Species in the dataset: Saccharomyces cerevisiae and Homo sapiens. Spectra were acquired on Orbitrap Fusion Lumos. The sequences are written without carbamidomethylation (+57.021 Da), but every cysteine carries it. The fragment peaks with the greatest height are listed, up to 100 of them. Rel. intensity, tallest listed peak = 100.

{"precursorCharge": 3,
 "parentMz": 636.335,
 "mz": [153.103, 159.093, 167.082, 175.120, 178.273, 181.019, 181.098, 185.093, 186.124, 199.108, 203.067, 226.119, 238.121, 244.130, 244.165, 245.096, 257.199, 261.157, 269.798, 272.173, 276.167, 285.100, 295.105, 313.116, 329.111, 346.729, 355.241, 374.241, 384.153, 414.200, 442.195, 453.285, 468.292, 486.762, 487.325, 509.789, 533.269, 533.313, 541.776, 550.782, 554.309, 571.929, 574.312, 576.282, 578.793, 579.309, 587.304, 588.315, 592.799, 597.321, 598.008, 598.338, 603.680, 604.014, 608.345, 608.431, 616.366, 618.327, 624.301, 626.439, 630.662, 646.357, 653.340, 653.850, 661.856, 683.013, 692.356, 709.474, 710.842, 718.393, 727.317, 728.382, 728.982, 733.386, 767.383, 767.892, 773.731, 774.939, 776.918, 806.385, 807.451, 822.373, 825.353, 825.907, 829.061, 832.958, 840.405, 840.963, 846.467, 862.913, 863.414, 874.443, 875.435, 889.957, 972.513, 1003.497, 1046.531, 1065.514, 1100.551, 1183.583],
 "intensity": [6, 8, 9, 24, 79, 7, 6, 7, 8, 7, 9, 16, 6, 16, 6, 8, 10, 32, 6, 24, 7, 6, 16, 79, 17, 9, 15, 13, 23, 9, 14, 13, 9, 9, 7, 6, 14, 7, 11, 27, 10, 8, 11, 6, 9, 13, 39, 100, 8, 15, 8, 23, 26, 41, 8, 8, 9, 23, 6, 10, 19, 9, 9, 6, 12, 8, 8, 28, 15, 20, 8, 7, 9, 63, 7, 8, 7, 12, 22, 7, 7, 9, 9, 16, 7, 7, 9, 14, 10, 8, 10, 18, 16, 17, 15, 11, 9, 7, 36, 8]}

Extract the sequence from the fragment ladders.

Charge 3+ and m/z 636.335 put the neutral mass of the precursor at 1905.983 Da.

With water plus a proton (19.018) as the starting point, the y ladder from the C-terminus reads:
y2 261.157: +242.139 = a mass that would fit E + L/I, or K + N
y3 374.241: +113.084 = L/I
y4 487.325: +113.084 = L/I
y5 616.366: +129.041 = E
y(n) 1003.497: +387.131 = unidentified residues
y(n) 1100.551: +97.054 = P
Step from the final y ion to the whole peptide (MH+): 806.44 = unidentified residues

b ions read from the N-terminal end; the starting point is a proton (1.007):
b2 257.199: +256.192 = maybe K + K
b(n) 626.439: +369.240 = unidentified residues
b(n) 807.451: +181.012 = T(+79.97)

From these steps alone: <gap 256.192><gap 369.240>T[Phospho]P<gap 387.131>ELL<gap 242.139>. Mass does not tell L from I, so L stands for either.

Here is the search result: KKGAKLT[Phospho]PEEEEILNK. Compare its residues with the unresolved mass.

KK weighs 256.190, for the gap of 256.192.
GAKL weighs 369.238, for the gap of 369.240.
EEE weighs 387.128, for the gap of 387.131.
NK weighs 242.138, for the gap of 242.139.
The whole peptide comes to 1905.981 Da, against 1905.983 measured.

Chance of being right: 0.99
Peaks accounted for: 604.01 [precursor-H3PO4^3 M+1] | 1100.55 [y9] | 261.16 [y2] | 709.47 [b7-H3PO4] | 550.78 [y9^2] | 603.68 [precursor-H3PO4^3] | 776.92 [y14-H3PO4^2] | 718.39 [b13-H3PO4^2] | 630.66 [precursor-NH3^3] | 889.96 [y15^2] | 244.13 [y2-NH3] | 825.91 [y14^2] | 710.84 [b12^2] | 355.24 [b7-H3PO4^2] | 840.96 [y15-H3PO4^2] | 374.24 [y3] | 661.86 [b12-H3PO4^2] | 774.94 [b14-H3PO4^2] | 1003.50 [y8] | 541.78 [y9-H2O^2] | 626.44 [b6] | 257.20 [b2] | 468.29 [b9-H3PO4^2] | 616.37 [y5] | 767.89 [b13^2 M+1] | 608.43 [b6-H2O] | 1183.58 [y10-H3PO4] | 727.32 [internal PEEEEI] | 767.38 [b13^2] | 728.38 [y6-NH3] | 807.45 [b7] | 487.33 [y4] | 244.17 [y4^2]